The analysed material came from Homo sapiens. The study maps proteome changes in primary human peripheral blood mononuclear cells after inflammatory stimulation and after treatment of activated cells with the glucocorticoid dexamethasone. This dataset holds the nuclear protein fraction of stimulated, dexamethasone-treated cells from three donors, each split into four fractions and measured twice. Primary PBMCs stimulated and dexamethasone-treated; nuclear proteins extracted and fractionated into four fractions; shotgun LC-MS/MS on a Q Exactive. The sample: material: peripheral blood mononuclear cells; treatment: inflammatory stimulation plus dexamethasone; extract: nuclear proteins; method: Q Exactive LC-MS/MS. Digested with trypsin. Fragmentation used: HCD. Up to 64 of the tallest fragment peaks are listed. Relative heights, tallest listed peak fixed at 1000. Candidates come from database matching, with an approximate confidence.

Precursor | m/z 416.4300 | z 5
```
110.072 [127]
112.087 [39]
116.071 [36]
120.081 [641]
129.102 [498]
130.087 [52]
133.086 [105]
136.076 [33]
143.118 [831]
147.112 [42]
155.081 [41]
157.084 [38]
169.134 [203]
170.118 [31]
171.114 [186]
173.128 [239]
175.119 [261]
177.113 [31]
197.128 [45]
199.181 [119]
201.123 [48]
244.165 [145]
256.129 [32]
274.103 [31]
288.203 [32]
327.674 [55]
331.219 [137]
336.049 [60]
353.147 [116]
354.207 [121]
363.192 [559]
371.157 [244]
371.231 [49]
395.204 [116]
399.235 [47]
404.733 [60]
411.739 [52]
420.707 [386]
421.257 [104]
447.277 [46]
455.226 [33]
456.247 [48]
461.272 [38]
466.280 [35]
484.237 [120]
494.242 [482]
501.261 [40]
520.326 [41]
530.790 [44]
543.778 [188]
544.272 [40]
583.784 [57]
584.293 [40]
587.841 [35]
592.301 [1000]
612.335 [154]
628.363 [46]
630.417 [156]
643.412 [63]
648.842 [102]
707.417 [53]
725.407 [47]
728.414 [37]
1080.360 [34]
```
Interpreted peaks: 110.072 = immonium H, 112.087 = immonium R-NH3, 120.081 = immonium F, 143.118 = a2, 155.081 = int(PG), 169.134 = int(VP-CO), 171.114 = b2, 175.119 = y1, 197.128 = int(VP), 256.129 = int(PGT), 274.103 = int(GTD), 327.674 = y5^2, 331.219 = y2, 363.192 = y6^2, 371.157 = int(PGTD), 395.204 = y10^3, 420.707 = y7^2, 484.237 = int(PGTDL), 494.242 = y8^2, 543.778 = y9^2, 583.784 = y10-NH3^2, 592.301 = y10^2, 612.335 = int(PGTDLK), 648.842 = y11^2
Rank 1: AVPGTDLKIPVFDAGHERR
Certainty: 99%
Other contenders: nothing close
Theoretical neutral mass: 2077.1069 Da
Precursor mass error: +3.2 ppm
Share of listed intensity explained: 67%
Source protein: DNA methyltransferase 1-associated protein 1 (DMAP1, Q9NPF5)
Protein positions: 207-225
Precursor neutral mass: 2077.114 Da